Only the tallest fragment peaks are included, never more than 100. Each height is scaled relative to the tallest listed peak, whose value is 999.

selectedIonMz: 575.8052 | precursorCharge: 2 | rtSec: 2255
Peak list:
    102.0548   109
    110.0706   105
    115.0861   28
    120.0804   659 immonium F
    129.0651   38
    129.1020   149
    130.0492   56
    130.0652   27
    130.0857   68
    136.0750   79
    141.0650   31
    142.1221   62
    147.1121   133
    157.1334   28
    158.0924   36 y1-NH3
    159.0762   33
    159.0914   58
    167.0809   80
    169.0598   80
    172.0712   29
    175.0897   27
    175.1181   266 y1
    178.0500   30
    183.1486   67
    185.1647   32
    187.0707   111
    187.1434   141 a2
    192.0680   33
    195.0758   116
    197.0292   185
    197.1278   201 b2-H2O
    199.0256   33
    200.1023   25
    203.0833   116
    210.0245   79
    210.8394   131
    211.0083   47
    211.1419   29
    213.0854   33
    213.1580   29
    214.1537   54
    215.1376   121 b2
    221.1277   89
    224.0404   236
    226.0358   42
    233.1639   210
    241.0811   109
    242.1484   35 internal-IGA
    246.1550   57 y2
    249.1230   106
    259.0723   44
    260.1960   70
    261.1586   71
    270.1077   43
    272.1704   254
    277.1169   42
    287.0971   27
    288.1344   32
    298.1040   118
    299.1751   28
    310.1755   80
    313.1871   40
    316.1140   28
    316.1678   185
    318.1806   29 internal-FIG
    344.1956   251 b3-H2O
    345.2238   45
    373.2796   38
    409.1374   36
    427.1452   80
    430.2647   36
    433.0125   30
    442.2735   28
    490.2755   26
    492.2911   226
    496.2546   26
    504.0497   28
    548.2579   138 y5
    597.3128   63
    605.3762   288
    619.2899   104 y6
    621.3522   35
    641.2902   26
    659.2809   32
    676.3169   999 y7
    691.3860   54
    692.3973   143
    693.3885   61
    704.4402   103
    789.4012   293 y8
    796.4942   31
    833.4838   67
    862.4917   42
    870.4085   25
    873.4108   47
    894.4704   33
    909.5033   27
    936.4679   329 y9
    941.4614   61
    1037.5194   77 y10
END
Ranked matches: {"ITFIGAGNMAR": 0.99}
Calculated monoisotopic mass: 1149.5965 Da
Share of listed intensity explained: 39%
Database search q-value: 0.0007
Measured neutral mass: 1149.596 Da
Residues whose order the peaks leave open: G7-M9

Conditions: Digested with trypsin. Measured on Q Exactive HF.